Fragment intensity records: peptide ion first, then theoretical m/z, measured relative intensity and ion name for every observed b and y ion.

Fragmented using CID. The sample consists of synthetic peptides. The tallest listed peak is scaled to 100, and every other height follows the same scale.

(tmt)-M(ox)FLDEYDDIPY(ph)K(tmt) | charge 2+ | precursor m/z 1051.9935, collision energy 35
376.276 18 y1
377.206 8 b1
524.274 3 b2
619.305 5 y2
637.358 6 b3
676.305 3 y8++
716.358 100 y3
733.818 3 y9++
752.385 25 b4
790.360 2 y10++
829.442 83 y4
863.894 6 y11++
881.428 11 b5
944.469 36 y5
1059.496 7 y6
1159.518 24 b7
1222.559 10 y7
1274.545 58 b8
1351.602 13 y8
1387.629 50 b9
1466.629 8 y9
1484.682 2 b10
1579.713 3 y10
1726.781 6 y11
1727.711 4 b11

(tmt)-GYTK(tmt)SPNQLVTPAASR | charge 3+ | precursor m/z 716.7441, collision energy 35
287.192 4 b1
450.255 7 b2
454.784 15 b4++
471.772 1 y9++
498.300 35 b5++
501.278 30 y5
546.826 3 b6++
551.303 4 b3
577.320 4 y11++
602.326 35 y6
603.848 38 b7++
620.836 1 y12++
667.877 82 b8++
701.394 65 y7
724.419 48 b9++
773.953 55 b10++
799.465 10 y13++
814.478 27 y8
824.477 41 b11++
849.989 15 y14++
873.004 3 b12++
908.561 11 b4
931.520 14 y15++
942.537 13 y9
944.041 10 b14++
987.557 25 b15++
995.593 100 b5
1056.580 4 y10
1153.632 23 y11
1206.688 1 b7
1240.664 10 y12
1546.899 1 b10

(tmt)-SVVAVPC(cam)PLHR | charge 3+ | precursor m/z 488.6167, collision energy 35
175.119 3 y1
261.661 2 y4++
390.203 100 y6++
416.271 2 b2
425.262 1 y3
439.737 5 y7++
475.255 1 y8++
515.339 5 b3
522.315 17 y4
586.376 34 b4
645.366 6 b10++
682.345 3 y5
685.445 48 b5
779.398 32 y6

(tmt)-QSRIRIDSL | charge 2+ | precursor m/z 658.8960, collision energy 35
358.229 1 b1
435.777 5 b5++
492.319 2 b6++
549.833 100 b7++
593.349 7 b8++
601.362 2 b3
603.346 14 y5
716.430 1 y6

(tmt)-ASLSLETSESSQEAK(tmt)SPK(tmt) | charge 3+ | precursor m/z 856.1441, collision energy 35
301.207 13 b1
376.276 30 y1
388.239 15 b2
459.313 13 y4++
473.328 72 y2
494.831 45 y5++
501.323 23 b3
559.353 17 y6++
560.361 48 y3
588.355 38 b4
623.382 13 y7++
666.898 24 y8++
701.440 32 b5
710.414 65 y9++
774.935 15 y10++
818.451 31 y11++
830.482 65 b6
868.975 30 y12++
917.618 27 y4
931.530 25 b7
933.496 38 y13++
988.656 31 y5
990.039 41 y14++
1004.036 100 b15++
1018.562 11 b8
1033.555 76 y15++
1047.552 82 b16++
1090.097 24 y16++
1096.078 6 b17++
1117.698 18 y6
1133.613 58 y17++
1147.604 31 b9
1234.636 11 b10
1245.757 6 y7
1321.668 4 b11
1332.789 7 y8
1419.821 8 y9
1449.727 6 b12
1548.863 3 y10
1578.770 20 b13
1635.895 3 y11
1649.807 10 b14
1736.943 1 y12

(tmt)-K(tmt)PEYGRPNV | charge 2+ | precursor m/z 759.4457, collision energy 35
329.182 5 y3
466.235 1 y8++
488.797 3 b4++
517.308 2 b5++
542.305 6 y5
587.428 89 b1
595.358 88 b6++
643.885 5 b7++
684.481 5 b2
700.906 78 b8++
705.368 45 y6
813.523 38 b3
931.463 100 y8
976.587 4 b4
1033.608 3 b5
1189.709 3 b6

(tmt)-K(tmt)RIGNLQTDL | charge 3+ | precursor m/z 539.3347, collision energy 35
247.129 9 y2
457.321 32 b4++
514.342 5 b5++
515.288 5 y9++
570.885 14 b6++
634.914 100 b7++
685.438 27 b8++
743.529 95 b2

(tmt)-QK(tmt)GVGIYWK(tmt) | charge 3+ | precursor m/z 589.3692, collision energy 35
358.229 19 b1
363.213 2 y3++
376.276 30 y1
386.758 24 b3++
436.292 35 b4++
464.803 97 b5++
521.345 100 b6++
562.355 57 y2
602.876 55 b7++
695.916 17 b8++
704.939 41 y8++
715.487 3 b2
725.418 65 y3
772.508 3 b3
838.502 9 y4
871.577 5 b4
895.524 35 y5
928.598 4 b5
994.592 2 y6
1041.682 7 b6
1051.614 7 y7
1204.745 5 b7

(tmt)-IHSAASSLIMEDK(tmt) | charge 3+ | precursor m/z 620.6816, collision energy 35
355.213 3 b5++
376.276 29 y1
398.729 4 b6++
432.739 2 y5++
442.245 8 b7++
480.313 2 b2
489.281 3 y6++
491.303 32 y2
498.787 50 b8++
532.797 1 y7++
555.329 100 b9++
576.313 2 y8++
685.371 50 b11++
709.419 2 b5
742.884 26 b12++
751.386 46 y4
864.470 15 y5
996.568 3 b8
1109.652 3 b9

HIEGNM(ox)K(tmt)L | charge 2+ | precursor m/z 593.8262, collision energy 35
251.150 35 b2
349.650 1 b6++
380.193 6 b3
404.233 2 y5++
437.214 4 b4
468.755 2 y6++
489.360 6 y2
525.297 24 y7++
528.279 43 b7++
551.257 8 b5
636.395 3 y3
698.293 3 b6
750.438 3 y4
807.460 28 y5
936.502 100 y6
1049.586 5 y7

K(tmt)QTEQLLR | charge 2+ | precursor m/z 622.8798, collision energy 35
175.119 4 y1
288.203 17 y2
358.711 6 b4++
401.287 6 y3
422.740 6 b5++
444.251 2 y7++
479.282 29 b6++
486.324 36 b2
529.346 100 y4
535.824 12 b7++
587.371 17 b3
658.388 5 y5
716.414 89 b4
759.436 15 y6
844.473 41 b5
887.495 4 y7
957.557 65 b6
1070.641 71 b7